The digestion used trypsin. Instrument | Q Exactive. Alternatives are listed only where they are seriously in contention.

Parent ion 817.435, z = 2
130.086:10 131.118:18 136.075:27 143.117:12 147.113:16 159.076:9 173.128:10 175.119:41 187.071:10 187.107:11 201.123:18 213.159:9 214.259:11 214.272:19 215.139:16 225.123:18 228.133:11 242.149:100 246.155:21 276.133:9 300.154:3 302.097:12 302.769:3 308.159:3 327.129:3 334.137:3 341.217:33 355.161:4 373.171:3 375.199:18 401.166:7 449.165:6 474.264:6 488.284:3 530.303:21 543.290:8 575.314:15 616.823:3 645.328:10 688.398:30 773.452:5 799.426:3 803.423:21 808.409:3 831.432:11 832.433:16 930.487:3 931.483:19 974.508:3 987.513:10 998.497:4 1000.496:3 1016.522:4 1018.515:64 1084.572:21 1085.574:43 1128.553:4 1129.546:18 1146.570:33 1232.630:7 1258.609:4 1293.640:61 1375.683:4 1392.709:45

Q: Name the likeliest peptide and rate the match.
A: IQVFQSQDLTVEAR - confident, 99%

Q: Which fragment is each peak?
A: 242.149 -> b(2), 1018.515 -> y(9), 1293.640 -> y(11), 1392.709 -> y(12), 175.119 -> y(1), 1146.570 -> y(10), 341.217 -> b(3), 688.398 -> y(6), 803.423 -> y(7), 246.155 -> y(2), 931.483 -> y(8), 201.123 -> int. TV, 375.199 -> y(3), 1129.546 -> y(10)-17, 225.123 -> b(2)-17, 215.139 -> int. LT, 575.314 -> y(5), 228.133 -> int. QV, 831.432 -> b(7), 173.128 -> int. TV-28, 276.133 -> int. FQ, 474.264 -> y(4), 1128.553 -> y(10)-18, 1375.683 -> y(12)-17, 1000.496 -> y(9)-18, 300.154 -> int. VEA, 488.284 -> b(4)